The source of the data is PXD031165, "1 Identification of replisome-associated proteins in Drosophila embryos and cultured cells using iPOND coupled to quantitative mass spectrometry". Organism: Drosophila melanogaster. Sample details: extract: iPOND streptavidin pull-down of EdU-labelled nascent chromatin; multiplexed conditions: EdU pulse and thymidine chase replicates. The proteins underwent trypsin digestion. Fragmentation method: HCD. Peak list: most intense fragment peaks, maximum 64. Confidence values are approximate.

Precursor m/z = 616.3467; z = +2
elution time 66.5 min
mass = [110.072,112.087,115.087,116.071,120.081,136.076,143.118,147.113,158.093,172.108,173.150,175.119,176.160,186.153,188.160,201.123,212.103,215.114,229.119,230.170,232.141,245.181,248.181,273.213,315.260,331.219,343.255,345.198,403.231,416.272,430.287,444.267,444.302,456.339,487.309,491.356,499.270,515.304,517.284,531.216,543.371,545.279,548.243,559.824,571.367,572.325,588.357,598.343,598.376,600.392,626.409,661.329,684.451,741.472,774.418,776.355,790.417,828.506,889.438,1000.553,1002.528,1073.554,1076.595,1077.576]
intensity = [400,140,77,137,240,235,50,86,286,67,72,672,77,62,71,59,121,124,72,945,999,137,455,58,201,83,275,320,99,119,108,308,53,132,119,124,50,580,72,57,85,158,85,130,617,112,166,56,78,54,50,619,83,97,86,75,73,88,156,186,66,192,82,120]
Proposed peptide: [TMT6plex]-LLDIGSGDGR
Est. probability: 99%
Elemental formula: C49[13C]4H91N14[15N]O18
Precursor mass error: +1.4 ppm
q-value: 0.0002
Precursor neutral mass: 1230.679 Da
Order not shown by the fragments: G7-D8
Interpreted peaks: 232.141 = y2; 230.170 = intact tag; 175.119 = y1; 661.329 = y7; 571.367 = b3; 158.093 = y1-NH3; 343.255 = b1; 315.260 = a1; 1000.553 = b8; 889.438 = y9; 112.087 = imm. R-NH3; 456.339 = b2; 215.114 = y2-NH3; 741.472 = b5; 828.506 = b6; 543.371 = a3; 548.243 = y6; 684.451 = b4; 776.355 = y8; 229.119 = LD internal; 201.123 = LD-CO internal; 531.216 = y6-NH3